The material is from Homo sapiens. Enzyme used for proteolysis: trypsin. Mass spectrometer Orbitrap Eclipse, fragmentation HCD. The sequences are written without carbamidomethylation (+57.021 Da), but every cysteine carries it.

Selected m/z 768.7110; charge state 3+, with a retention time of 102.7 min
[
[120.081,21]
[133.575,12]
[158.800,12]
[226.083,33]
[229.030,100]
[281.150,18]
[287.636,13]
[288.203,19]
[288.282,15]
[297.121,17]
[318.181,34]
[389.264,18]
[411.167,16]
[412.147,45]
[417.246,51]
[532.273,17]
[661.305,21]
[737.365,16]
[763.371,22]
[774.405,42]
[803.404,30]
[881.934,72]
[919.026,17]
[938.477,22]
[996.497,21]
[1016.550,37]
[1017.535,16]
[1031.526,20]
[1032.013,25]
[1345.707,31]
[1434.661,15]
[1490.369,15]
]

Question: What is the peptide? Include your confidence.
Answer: QNADISAMQDTINKLEN[+0.9840]ELR [almost certain, 99%]

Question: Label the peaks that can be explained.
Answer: 226.083 is b2-NH3, 288.203 is y2, 297.121 is b3-NH3, 411.167 is b4-H2O, 412.147 is b4-NH3, 417.246 is y3, 532.273 is y4, 661.305 is y5, 774.405 is y6, 881.934 is y15 2+, 938.477 is y16 2+, 1016.550 is y8, 1031.526 is y18 2+, 1345.707 is y11

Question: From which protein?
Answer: Neurofilament light polypeptide (NEFL, P07196), residues 340 to 359.